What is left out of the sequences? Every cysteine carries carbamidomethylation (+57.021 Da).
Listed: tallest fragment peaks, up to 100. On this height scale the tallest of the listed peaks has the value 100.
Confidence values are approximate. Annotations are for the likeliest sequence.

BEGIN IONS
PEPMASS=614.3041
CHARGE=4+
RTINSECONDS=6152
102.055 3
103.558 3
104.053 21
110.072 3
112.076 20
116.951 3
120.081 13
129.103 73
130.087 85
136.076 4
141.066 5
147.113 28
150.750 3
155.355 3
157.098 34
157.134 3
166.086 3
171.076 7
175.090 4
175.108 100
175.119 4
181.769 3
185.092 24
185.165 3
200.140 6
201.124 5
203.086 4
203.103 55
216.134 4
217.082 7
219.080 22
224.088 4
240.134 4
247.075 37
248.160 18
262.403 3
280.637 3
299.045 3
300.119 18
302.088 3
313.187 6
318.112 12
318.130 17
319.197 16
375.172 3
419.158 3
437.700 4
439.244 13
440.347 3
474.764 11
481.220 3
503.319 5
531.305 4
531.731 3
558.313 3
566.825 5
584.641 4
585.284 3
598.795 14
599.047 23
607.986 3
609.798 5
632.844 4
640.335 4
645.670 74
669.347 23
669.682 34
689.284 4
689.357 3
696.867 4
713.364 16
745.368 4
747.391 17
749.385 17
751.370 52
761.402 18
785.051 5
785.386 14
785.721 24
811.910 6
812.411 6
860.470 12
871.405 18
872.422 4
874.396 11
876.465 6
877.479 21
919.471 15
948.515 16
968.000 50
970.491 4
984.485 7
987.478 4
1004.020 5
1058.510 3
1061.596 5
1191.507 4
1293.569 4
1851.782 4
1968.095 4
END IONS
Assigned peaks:
- y1, 147.113
- y2, 248.160
- y3, 319.197
- y5, 503.319
- y7, 749.385
- y8, 877.479
- y8^2, 439.244
- y9, 948.515
- y9^2, 474.764
- y10, 1061.596
- y10^2, 531.305
- y11^2, 566.825
- y13^2, 696.867
- y14^2, 747.391
- y15^2, 811.910
- y17^2, 919.471
- y18^2, 968.000
- y18^3, 645.670
- y19^3, 669.347
- y21^3, 751.370
- y22^3, 785.051
- b2, 203.103
- b3, 318.130
- b9^2, 481.220
- b11, 1191.507
- y1-18, 129.103
- y1-17, 130.087
- y11-17^2, 558.313
- b2-18, 185.092
- b3-18, 300.119
- a2, 175.108
- p-18^4, 609.798
- internal MA-28, 175.090
- internal AK, 200.140
- internal MA, 203.086
- internal SK, 216.134
- internal TD, 217.082
- internal DM-28, 219.080
- internal DM, 247.075
- internal PSK, 313.187
- internal DMA, 318.112
- internal KDM, 375.172
- internal TDMA, 419.158
- imm(E), 102.055
- imm(M), 104.053
- y19^3 M+1, 669.682
- y22^3 M+1, 785.386
- y22^3 M+2, 785.721
- y15^2 M+1, 812.411
Candidate: TTDMAPSKETEMALAKDMALATK 99%
Molecular formula: C102H176N26O37S3
Monoisotopic mass: 2453.1852 Da
Precursor error: +0.9 ppm
Share of listed intensity explained: 75%
Cleavages seen: 19 of 22
Protein: Microtubule-associated protein 4 (MAP4, P27816)
Residues: 247-269
Organism: Homo sapiens
Neutral mass: 2453.187 Da
Order not fixed by the main ion series: S7-K8, D17-M18, A19-L20

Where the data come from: The sample analysed here came from Homo sapiens. Experimental condition: strain: K562; material: cytoplasmic fraction; extract: total protein; method: nanoLC-MS/MS Q Exactive Plus, data-dependent. The digest was prepared with trypsin. The technique used to fragment the peptides was HCD.